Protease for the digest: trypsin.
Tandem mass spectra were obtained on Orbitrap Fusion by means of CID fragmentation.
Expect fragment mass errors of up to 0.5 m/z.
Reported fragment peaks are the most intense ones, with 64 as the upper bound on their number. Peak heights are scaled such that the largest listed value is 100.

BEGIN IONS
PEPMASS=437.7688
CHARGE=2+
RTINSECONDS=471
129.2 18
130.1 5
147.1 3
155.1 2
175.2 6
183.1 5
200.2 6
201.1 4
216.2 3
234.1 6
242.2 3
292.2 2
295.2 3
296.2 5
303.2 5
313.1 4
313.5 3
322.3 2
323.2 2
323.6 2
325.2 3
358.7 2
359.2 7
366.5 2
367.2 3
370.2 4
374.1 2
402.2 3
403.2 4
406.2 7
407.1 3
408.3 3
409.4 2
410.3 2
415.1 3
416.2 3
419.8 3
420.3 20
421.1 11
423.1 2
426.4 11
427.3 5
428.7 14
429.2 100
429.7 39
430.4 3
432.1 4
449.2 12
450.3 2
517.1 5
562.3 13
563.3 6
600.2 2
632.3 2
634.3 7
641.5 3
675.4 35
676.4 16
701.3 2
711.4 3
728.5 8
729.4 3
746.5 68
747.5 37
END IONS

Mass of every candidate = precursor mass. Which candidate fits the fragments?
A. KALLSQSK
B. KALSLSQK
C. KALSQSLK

Candidate A. b and y ion matches: 12 for A, 9 for B and 8 for C.

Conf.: secure
Assigned peaks: 129.2 is y1-H2O | 147.1 is y1 | 183.1 is b2-NH3 | 200.2 is b2 | 234.1 is y2 | 295.2 is b3-H2O | 296.2 is b3-NH3 | 408.3 is b4-H2O | 426.4 is b4 | 429.2 is prec-H2O^2 | 429.7 is prec-NH3^2 | 449.2 is y4 | 450.3 is y4 13C | 562.3 is y5 | 641.5 is b6 | 675.4 is y6 | 676.4 is y6 13C | 711.4 is b7-NH3 | 728.5 is b7 | 746.5 is y7 | 747.5 is y7 13C